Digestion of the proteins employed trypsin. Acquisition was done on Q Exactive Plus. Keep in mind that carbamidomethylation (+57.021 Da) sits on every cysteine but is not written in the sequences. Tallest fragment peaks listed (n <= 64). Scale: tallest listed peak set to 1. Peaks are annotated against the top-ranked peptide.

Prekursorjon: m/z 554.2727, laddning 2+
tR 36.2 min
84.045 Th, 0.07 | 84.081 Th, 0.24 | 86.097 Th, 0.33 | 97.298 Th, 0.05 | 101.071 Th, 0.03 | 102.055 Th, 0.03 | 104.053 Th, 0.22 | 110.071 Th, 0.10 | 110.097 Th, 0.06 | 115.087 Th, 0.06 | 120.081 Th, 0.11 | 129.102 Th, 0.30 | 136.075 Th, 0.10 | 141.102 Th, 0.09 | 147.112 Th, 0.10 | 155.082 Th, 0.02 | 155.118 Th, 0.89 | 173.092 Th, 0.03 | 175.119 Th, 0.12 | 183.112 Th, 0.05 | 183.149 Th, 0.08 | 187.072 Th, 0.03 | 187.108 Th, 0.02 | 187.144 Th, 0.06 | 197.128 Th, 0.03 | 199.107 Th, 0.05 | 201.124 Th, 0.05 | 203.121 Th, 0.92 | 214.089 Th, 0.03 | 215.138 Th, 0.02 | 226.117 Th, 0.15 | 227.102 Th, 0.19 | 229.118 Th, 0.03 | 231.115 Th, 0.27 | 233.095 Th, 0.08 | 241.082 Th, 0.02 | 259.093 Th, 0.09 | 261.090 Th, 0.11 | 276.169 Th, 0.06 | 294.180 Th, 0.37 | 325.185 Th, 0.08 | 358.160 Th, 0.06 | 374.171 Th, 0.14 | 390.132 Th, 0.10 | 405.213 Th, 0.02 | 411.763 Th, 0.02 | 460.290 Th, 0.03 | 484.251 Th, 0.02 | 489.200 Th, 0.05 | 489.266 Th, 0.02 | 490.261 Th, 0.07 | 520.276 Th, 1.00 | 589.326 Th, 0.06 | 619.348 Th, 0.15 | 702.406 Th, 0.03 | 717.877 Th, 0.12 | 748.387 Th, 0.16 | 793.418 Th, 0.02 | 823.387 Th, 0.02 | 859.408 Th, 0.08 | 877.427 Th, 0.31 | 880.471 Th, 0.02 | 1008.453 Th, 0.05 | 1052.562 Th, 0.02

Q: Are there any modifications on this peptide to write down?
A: Negative.

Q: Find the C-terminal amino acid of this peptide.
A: K (lysine).

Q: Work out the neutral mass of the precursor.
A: Neutral mass: 1106.531 Da; formula: (m/z − 1.00728) × 2.

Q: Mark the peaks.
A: 147.112 [y1 +K] | 294.180 [y2 +F] | 520.276 [y4 +PE] | 619.348 [y5 +V] | 748.387 [y6 +E] | 877.427 [y7 +E] | 231.115 [b2 +VM] | 489.200 [b4 +EE] | 129.102 [y1-H2O] | 276.169 [y2-H2O] | 405.213 [y3-H2O] | 203.121 [a2] | 197.128 [int(VP)] | 199.107 [int(PE-CO)] | 201.124 [int(EV-CO)] | 227.102 [int(PE)] | 229.118 [int(EV)] | 233.095 [int(ME-CO)] | 241.082 [int(EE-H2O)] | 259.093 [int(EE)] | 261.090 [int(ME)] | 358.160 [int(EEV)] | 374.171 [int(PEF)] | 390.132 [int(MEE)] | 84.045 [immonium E-H2O] | 84.081 [immonium K-NH3] | 102.055 [immonium E] | 104.053 [immonium M] | 120.081 [immonium F]

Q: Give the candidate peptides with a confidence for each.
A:
- VMEEVPEFK (firm, 99%)

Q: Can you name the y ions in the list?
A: y1, y2, y4, y5, y6 and y7.

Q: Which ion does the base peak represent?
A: What appears at m/z 520.276 is y4, namely the last 4 residues (PEFK), charge 1+.